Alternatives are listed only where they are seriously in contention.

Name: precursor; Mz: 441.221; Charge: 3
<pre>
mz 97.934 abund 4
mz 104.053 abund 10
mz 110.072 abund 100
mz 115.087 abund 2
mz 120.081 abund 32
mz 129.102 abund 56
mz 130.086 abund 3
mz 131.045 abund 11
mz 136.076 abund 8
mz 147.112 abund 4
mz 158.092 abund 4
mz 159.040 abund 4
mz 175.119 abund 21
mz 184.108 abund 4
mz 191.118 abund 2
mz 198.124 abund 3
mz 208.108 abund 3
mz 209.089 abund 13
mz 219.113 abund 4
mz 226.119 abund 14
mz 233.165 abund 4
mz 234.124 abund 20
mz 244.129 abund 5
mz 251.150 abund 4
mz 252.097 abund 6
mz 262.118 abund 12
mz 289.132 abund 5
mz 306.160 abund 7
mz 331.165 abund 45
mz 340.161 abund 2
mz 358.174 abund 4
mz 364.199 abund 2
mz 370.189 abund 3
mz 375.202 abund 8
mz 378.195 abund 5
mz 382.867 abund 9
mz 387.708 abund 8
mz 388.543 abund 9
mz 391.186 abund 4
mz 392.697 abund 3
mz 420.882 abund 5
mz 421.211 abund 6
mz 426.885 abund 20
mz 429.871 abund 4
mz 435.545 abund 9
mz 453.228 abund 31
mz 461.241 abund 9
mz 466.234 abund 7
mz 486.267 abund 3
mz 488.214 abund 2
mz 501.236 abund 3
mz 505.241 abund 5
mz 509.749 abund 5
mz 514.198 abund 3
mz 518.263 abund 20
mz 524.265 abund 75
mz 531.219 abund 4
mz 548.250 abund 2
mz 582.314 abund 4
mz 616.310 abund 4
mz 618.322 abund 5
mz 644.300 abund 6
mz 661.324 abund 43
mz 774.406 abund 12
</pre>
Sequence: (carb)-DKNFLHAFMR (confidence 70%); alternatively DK(carb)NFLHAFMR (confidence 10%)
From protein: Alpha-1,4 glucan phosphorylase (NEMVEDRAFT_v1g246875, A7SR65)
Residues: 514-523
Observed mass: 1320.641 Da
Annotated peaks (first sequence): H immonium 110.072 | y4 524.265 | b5++ 331.165 | b5 661.324 | F immonium 120.081 | y3 453.228 | y1 175.119 | y8++ 518.263 | NF-CO internal 234.124 | NF internal 262.118 | y6 774.406 | a1 131.045 | M immonium 104.053 | y9+++ 388.543 | precursor-NH3+++ 435.545 | y7++ 461.241 | NFL internal 375.202 | y6++ 387.708 | y2 306.160 | b5-NH3 644.300 | y8-NH3++ 509.749 | y2-NH3 289.132 | b4-NH3 531.219 | AF internal 219.113 | b6-NH3++ 391.186 | LH internal 251.150 | y9++ 582.314 | b1 159.040 | y1-NH3 158.092 | AF-CO internal 191.118 | b4 548.250

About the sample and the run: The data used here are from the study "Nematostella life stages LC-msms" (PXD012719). Source species: Nematostella vectensis. The peptides come from proteins digested with trypsin. MS/MS on Q Exactive, fragmentation by HCD.